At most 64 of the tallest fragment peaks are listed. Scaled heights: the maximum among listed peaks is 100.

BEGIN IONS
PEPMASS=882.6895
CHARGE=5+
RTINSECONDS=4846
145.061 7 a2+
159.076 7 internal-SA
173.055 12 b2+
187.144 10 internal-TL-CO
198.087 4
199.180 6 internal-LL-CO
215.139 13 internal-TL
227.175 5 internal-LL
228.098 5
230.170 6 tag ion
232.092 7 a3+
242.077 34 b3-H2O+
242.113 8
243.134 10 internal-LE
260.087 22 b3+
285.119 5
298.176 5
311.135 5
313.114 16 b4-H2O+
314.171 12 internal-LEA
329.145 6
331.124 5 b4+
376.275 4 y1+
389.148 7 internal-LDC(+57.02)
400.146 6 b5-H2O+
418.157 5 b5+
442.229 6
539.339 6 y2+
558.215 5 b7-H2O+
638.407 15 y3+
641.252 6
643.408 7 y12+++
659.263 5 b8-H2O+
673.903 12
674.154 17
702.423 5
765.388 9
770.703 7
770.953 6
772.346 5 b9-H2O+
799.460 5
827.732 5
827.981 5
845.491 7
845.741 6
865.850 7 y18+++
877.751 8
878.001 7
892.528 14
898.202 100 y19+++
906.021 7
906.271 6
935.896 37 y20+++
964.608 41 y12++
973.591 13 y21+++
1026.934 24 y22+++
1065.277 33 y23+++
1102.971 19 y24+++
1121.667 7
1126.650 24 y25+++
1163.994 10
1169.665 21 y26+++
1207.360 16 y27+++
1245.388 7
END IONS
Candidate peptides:
1. DGSASGTTLLEALDC(+57.02)ILPPTRPTDK(+229.16)PLRLPLQDVYK(+229.16) - confident, 99%
Modifications: carbamidomethylation on C15, a TMT 6/10/11-plex tag on K25 and a TMT 6/10/11-plex tag on K36; Formula: C190[13C]8H328N48[15N]2O60S; Theoretical neutral mass: 4408.4082 Da; Matched intensity: 74%; Backbone bonds with an ion: 18 of 35; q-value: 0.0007; Source protein: Elongation factor 1-alpha 1 (Eef1a1, P10126); Species: Mus musculus; Stretches of unproven order: D1-G2, G6-L9, P19-D24, K25-D33

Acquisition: The specimen is from Mus musculus. Digestion was done with trypsin. Run on Orbitrap Exploris 240, fragmented with HCD.